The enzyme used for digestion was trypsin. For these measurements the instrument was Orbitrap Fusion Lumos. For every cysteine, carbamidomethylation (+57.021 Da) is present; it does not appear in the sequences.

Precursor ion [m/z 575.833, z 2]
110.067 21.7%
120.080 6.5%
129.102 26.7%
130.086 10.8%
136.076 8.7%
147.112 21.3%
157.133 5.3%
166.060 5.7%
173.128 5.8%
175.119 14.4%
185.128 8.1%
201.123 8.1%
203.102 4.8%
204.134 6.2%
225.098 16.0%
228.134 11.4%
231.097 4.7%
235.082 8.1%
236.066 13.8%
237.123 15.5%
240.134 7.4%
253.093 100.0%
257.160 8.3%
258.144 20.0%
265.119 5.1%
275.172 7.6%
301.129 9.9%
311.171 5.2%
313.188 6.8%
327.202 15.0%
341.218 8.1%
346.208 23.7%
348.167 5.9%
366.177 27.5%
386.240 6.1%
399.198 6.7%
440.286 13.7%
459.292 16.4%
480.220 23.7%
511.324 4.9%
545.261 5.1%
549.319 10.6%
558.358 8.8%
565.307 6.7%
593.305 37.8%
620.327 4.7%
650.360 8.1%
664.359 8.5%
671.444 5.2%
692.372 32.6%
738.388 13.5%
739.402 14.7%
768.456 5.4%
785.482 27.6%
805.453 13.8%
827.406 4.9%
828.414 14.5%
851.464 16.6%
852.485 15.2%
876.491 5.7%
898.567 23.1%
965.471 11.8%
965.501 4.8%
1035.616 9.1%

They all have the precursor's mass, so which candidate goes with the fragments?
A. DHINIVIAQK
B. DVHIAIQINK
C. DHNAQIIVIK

The answer is DHINIVIAQK, option A. The counts of b and y ions that match are 15 for A, 2 for B and 4 for C.

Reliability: 0.99
Peak labels: 147.112: y1 +K; 275.172: y2 +Q; 346.208: y3 +A; 459.292: y4 +I; 558.358: y5 +V; 671.444: y6 +I; 785.482: y7 +N; 898.567: y8 +I; 253.093: b2 +DH; 366.177: b3 +I; 480.220: b4 +N; 593.305: b5 +I; 692.372: b6 +V; 805.453: b7 +I; 876.491: b8 +A; 129.102: y1-H2O; 130.086: y1-NH3; 257.160: y2-H2O; 258.144: y2-NH3; 768.456: y7-NH3; 235.082: b2-H2O; 348.167: b3-H2O; 225.098: a2; 565.307: a5; 157.133: internal IA-CO; 185.128: internal IA; 228.134: internal IN; 313.188: internal IAQ; 327.202: internal NIV; 341.218: internal INI; 440.286: internal INIV